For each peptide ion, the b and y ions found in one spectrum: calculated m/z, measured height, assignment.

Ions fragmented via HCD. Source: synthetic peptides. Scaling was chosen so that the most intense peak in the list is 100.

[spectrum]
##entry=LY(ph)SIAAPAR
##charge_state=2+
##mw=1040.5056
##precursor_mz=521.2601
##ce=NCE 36
pico m/z 175.119, int. 17 "y1"
pico m/z 246.156, int. 1 "y2"
pico m/z 343.209, int. 29 "y3"
pico m/z 357.121, int. 47 "b2"
pico m/z 414.246, int. 34 "y4"
pico m/z 444.153, int. 30 "b3"
pico m/z 485.283, int. 66 "y5"
pico m/z 557.237, int. 2 "b4"
pico m/z 598.367, int. 19 "y6"
pico m/z 685.399, int. 100 "y7"
pico m/z 928.429, int. 37 "y8"

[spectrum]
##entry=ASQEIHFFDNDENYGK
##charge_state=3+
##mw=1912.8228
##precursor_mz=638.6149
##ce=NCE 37
pico m/z 147.113, int. 40 "y1"
pico m/z 159.076, int. 49 "b2"
pico m/z 204.134, int. 100 "y2"
pico m/z 287.135, int. 4 "b3"
pico m/z 367.198, int. 73 "y3"
pico m/z 416.178, int. 10 "b4"
pico m/z 481.241, int. 55 "y4"
pico m/z 610.283, int. 47 "y5"
pico m/z 666.321, int. 5 "b6"
pico m/z 693.291, int. 27 "y11 2+"
pico m/z 725.310, int. 26 "y6"
pico m/z 813.389, int. 5 "b7"
pico m/z 814.355, int. 4 "y13 2+"
pico m/z 839.353, int. 33 "y7"
pico m/z 954.380, int. 34 "y8"
pico m/z 1101.448, int. 52 "y9"
pico m/z 1248.517, int. 45 "y10"
pico m/z 1385.576, int. 16 "y11"

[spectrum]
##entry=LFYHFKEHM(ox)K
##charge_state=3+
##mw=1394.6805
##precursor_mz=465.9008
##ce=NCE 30
pico m/z 147.113, int. 19 "y1"
pico m/z 261.160, int. 16 "b2"
pico m/z 294.148, int. 23 "y2"
pico m/z 418.210, int. 8 "y6 2+"
pico m/z 431.207, int. 15 "y3"
pico m/z 486.740, int. 79 "y7 2+"
pico m/z 560.250, int. 17 "y4"
pico m/z 568.271, int. 100 "y8 2+"
pico m/z 641.805, int. 96 "y9 2+"
pico m/z 688.345, int. 20 "y5"
pico m/z 835.413, int. 52 "y6"
pico m/z 972.472, int. 11 "y7"

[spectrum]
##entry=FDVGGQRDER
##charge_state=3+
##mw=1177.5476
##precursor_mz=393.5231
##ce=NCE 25
pico m/z 175.119, int. 6 "y1"
pico m/z 263.103, int. 20 "b2"
pico m/z 304.162, int. 45 "y2"
pico m/z 380.690, int. 3 "b7 2+"
pico m/z 409.199, int. 47 "y7 2+"
pico m/z 458.733, int. 100 "y8 2+"
pico m/z 516.247, int. 90 "y9 2+"

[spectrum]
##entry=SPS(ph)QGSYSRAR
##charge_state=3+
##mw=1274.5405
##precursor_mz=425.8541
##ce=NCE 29
pico m/z 175.119, int. 11 "y1"
pico m/z 185.092, int. 48 "b2"
pico m/z 245.148, int. 3 "y4 2+"
pico m/z 246.156, int. 4 "y2"
pico m/z 326.680, int. 4 "y5 2+"
pico m/z 370.196, int. 30 "y6 2+"
pico m/z 398.707, int. 100 "y7 2+"
pico m/z 462.736, int. 82 "y8 2+"
pico m/z 796.406, int. 3 "y7"

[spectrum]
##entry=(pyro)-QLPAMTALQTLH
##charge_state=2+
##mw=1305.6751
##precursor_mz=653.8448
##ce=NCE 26
pico m/z 156.077, int. 12 "y1"
pico m/z 225.123, int. 1 "b2"
pico m/z 269.161, int. 4 "y2"
pico m/z 322.176, int. 21 "b3"
pico m/z 370.208, int. 12 "y3"
pico m/z 393.213, int. 53 "b4"
pico m/z 457.742, int. 2 "y8 2+"
pico m/z 498.267, int. 11 "y4"
pico m/z 524.254, int. 8 "b5"
pico m/z 541.787, int. 100 "y10 2+"
pico m/z 611.351, int. 19 "y5"
pico m/z 625.301, int. 9 "b6"
pico m/z 682.388, int. 27 "y6"
pico m/z 696.339, int. 3 "b7"
pico m/z 783.436, int. 52 "y7"
pico m/z 809.423, int. 1 "b8"
pico m/z 914.476, int. 20 "y8"
pico m/z 985.514, int. 9 "y9"
pico m/z 1082.566, int. 1 "y10"

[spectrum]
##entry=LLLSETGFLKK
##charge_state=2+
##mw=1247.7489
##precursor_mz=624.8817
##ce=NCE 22
pico m/z 147.113, int. 15 "y1"
pico m/z 227.175, int. 84 "b2"
pico m/z 275.208, int. 8 "y2"
pico m/z 340.259, int. 16 "b3"
pico m/z 388.292, int. 5 "y3"
pico m/z 427.292, int. 5 "b4"
pico m/z 455.256, int. 3 "y8 2+"
pico m/z 511.798, int. 100 "y9 2+"
pico m/z 556.334, int. 5 "b5"
pico m/z 568.340, int. 38 "y10 2+"
pico m/z 592.382, int. 8 "y5"
pico m/z 657.382, int. 3 "b6"
pico m/z 693.429, int. 21 "y6"
pico m/z 714.403, int. 2 "b7"
pico m/z 822.472, int. 20 "y7"
pico m/z 909.504, int. 64 "y8"
pico m/z 974.556, int. 6 "b9"
pico m/z 1022.588, int. 87 "y9"
pico m/z 1102.651, int. 6 "b10"
pico m/z 1135.672, int. 3 "y10"

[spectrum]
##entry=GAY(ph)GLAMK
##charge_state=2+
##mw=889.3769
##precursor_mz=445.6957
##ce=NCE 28
pico m/z 129.066, int. 29 "b2"
pico m/z 147.113, int. 49 "y1"
pico m/z 278.153, int. 31 "y2"
pico m/z 349.190, int. 31 "y3"
pico m/z 372.096, int. 22 "b3"
pico m/z 381.666, int. 2 "y6 2+"
pico m/z 417.185, int. 44 "y7 2+"
pico m/z 429.117, int. 14 "b4"
pico m/z 462.274, int. 6 "y4"
pico m/z 519.296, int. 49 "y5"
pico m/z 542.201, int. 9 "b5"
pico m/z 613.238, int. 12 "b6"
pico m/z 762.326, int. 100 "y6"

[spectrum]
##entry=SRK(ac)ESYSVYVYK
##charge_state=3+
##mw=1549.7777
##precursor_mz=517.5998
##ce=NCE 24
pico m/z 147.113, int. 13 "y1"
pico m/z 244.140, int. 2 "b2"
pico m/z 272.148, int. 8 "b4 2+"
pico m/z 286.658, int. 7 "y4 2+"
pico m/z 310.176, int. 21 "y2"
pico m/z 315.664, int. 22 "b5 2+"
pico m/z 336.192, int. 7 "y5 2+"
pico m/z 379.708, int. 7 "y6 2+"
pico m/z 397.196, int. 11 "b6 2+"
pico m/z 409.245, int. 14 "y3"
pico m/z 414.246, int. 5 "b3"
pico m/z 440.712, int. 17 "b7 2+"
pico m/z 461.239, int. 14 "y7 2+"
pico m/z 490.246, int. 3 "b8 2+"
pico m/z 543.289, int. 27 "b4"
pico m/z 572.308, int. 71 "y4"
pico m/z 630.321, int. 40 "b5"
pico m/z 671.376, int. 41 "y5"
pico m/z 758.408, int. 100 "y6"
pico m/z 793.384, int. 23 "b6"
pico m/z 880.416, int. 15 "b7"
pico m/z 921.472, int. 19 "y7"
pico m/z 979.484, int. 7 "b8"
pico m/z 1008.504, int. 7 "y8"

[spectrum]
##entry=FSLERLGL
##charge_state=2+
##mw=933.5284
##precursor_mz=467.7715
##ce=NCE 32
pico m/z 132.102, int. 5 "y1"
pico m/z 189.123, int. 3 "y2"
pico m/z 235.108, int. 16 "b2"
pico m/z 350.721, int. 3 "y6 2+"
pico m/z 458.309, int. 13 "y4"
pico m/z 587.351, int. 42 "y5"
pico m/z 633.336, int. 4 "b5"
pico m/z 700.435, int. 83 "y6"
pico m/z 746.420, int. 1 "b6"
pico m/z 787.467, int. 100 "y7"
pico m/z 803.441, int. 3 "b7"

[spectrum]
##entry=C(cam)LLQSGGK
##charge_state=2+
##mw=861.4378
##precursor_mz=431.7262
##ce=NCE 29
pico m/z 147.113, int. 8 "y1"
pico m/z 204.134, int. 5 "y2"
pico m/z 261.156, int. 12 "y3"
pico m/z 274.122, int. 24 "b2"
pico m/z 295.169, int. 3 "y6 2+"
pico m/z 348.188, int. 40 "y4"
pico m/z 387.206, int. 6 "b3"
pico m/z 476.246, int. 24 "y5"
pico m/z 589.330, int. 100 "y6"
pico m/z 702.414, int. 16 "y7"

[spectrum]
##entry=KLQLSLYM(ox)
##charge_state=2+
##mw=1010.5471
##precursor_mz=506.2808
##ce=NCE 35
pico m/z 166.053, int. 100 "y1"
pico m/z 242.186, int. 3 "b2"
pico m/z 329.117, int. 51 "y2"
pico m/z 370.245, int. 8 "b3"
pico m/z 442.201, int. 3 "y3"
pico m/z 483.329, int. 8 "b4"
pico m/z 529.233, int. 2 "y4"
pico m/z 570.361, int. 8 "b5"
pico m/z 683.445, int. 20 "b6"
pico m/z 846.508, int. 11 "b7"

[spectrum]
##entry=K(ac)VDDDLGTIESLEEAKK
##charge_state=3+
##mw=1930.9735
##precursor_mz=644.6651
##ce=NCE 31
pico m/z 147.113, int. 50 "y1"
pico m/z 270.181, int. 46 "b2"
pico m/z 275.208, int. 11 "y2"
pico m/z 346.245, int. 13 "y3"
pico m/z 385.208, int. 15 "b3"
pico m/z 475.287, int. 17 "y4"
pico m/z 604.330, int. 15 "y5"
pico m/z 615.262, int. 33 "b5"
pico m/z 717.414, int. 31 "y6"
pico m/z 804.446, int. 89 "y7"
pico m/z 831.907, int. 45 "y15 2+"
pico m/z 886.415, int. 10 "b8"
pico m/z 933.489, int. 100 "y8"
pico m/z 1046.573, int. 34 "y9"
pico m/z 1204.642, int. 34 "y11"

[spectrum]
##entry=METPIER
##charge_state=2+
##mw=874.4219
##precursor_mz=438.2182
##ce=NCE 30
pico m/z 175.119, int. 26 "y1"
pico m/z 257.653, int. 26 "y4 2+"
pico m/z 261.090, int. 49 "b2"
pico m/z 304.162, int. 7 "y2"
pico m/z 308.177, int. 8 "y5 2+"
pico m/z 362.138, int. 9 "b3"
pico m/z 417.246, int. 13 "y3"
pico m/z 514.298, int. 100 "y4"
pico m/z 615.346, int. 84 "y5"
pico m/z 744.389, int. 44 "y6"